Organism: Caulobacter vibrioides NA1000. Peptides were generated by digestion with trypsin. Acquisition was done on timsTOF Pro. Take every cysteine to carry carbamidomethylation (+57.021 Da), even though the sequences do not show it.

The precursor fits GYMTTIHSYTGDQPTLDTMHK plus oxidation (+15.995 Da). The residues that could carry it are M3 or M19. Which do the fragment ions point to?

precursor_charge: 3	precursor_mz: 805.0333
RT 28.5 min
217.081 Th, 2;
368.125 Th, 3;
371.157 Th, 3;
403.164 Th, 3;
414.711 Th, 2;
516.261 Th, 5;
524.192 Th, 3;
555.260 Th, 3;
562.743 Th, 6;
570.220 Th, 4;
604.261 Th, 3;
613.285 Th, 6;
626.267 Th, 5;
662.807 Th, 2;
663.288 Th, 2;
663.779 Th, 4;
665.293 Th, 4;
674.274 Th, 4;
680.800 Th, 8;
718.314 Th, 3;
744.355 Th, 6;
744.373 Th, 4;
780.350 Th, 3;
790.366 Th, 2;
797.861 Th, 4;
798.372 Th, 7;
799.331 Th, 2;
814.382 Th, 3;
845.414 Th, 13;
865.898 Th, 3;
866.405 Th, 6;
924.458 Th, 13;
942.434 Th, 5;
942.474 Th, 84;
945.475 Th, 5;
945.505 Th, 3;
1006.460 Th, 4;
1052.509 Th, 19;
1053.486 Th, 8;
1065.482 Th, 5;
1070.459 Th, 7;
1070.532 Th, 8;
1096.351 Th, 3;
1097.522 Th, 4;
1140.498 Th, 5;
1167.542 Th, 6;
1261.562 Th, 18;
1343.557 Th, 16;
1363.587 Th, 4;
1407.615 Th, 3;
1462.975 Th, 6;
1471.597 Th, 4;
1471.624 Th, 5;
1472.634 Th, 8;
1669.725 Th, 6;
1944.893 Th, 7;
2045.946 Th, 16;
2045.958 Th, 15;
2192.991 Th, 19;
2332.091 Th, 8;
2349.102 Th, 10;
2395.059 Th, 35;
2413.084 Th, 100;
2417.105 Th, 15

y8 at 942.474, b12 at 1343.557 and y18 at 2045.958: consistent with M3, not with M19. The modification is located at M3, i.e. GYM(+15.99)TTIHSYTGDQPTLDTMHK.

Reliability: confident
Fragment assignments: int. DT = 217.081 | b3 = 368.125 | y4 = 516.261 | b5 = 570.220 | y5-18 = 613.285 | b12-18^2+ = 663.288 | b6-18 = 665.293 | y6 = 744.373 | y7 = 845.414 | y15^2+ = 865.898 | y15^2+ isotope = 866.405 | y8-18 = 924.458 | y8 = 942.474 | b9-64 = 1006.460 | y9-18 = 1052.509 | y9-17 = 1053.486 | b19^2+ = 1065.482 | b9 = 1070.459 | y9 = 1070.532 | y10-18 = 1167.542 | b12 = 1343.557 | b13-64 = 1407.615 | b13 = 1471.624 | b13 isotope = 1472.634 | b15 = 1669.725 | y17 = 1944.893 | y18 = 2045.958 | y19 = 2192.991 | prec = 2413.084